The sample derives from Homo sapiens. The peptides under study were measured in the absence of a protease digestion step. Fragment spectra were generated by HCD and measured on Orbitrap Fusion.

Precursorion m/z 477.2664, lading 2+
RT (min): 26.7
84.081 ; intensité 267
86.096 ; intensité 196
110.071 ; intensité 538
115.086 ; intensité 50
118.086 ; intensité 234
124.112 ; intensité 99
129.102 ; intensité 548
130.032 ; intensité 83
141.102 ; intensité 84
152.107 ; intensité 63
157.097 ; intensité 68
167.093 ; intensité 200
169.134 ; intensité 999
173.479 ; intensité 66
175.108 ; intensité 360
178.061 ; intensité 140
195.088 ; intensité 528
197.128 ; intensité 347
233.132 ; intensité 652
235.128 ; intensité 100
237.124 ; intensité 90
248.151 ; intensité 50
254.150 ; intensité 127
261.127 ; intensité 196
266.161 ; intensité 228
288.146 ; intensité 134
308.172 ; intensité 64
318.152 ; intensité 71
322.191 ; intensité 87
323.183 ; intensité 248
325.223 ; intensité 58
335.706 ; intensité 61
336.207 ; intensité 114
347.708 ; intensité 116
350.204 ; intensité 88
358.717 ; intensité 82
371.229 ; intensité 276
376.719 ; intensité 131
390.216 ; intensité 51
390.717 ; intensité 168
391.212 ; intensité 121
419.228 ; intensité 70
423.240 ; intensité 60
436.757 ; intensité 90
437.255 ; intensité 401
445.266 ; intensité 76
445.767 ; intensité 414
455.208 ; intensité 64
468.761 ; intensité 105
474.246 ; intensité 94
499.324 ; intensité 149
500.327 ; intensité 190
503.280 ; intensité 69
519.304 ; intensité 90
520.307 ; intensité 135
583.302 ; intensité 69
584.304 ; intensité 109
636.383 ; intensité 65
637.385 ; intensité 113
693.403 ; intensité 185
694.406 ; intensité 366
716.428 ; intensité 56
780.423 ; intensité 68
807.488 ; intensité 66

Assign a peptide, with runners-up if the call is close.
  M(ox)LGHKPVGV: 99%

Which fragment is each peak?
immonium K-NH3 84.081 | immonium L/I 86.096 | immonium H 110.071 | y1 118.086 | y2-H2O 157.097 | y2 175.108 | b2-CH4SO 197.128 | a2 233.132 | b3-CH4SO 254.150 | b2 261.127 | internal LGH 308.172 | b3 318.152 | internal GHK 323.183 | internal KPV 325.223 | y4 371.229 | b7(2+) 390.216 | p-CH4SO(2+) 445.266 | b4 455.208 | y5 499.324 | b5-CH4SO 519.304 | b5 583.302 | y6 636.383 | y7 693.403

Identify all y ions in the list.
y1, y2, y4, y5, y6 and y7.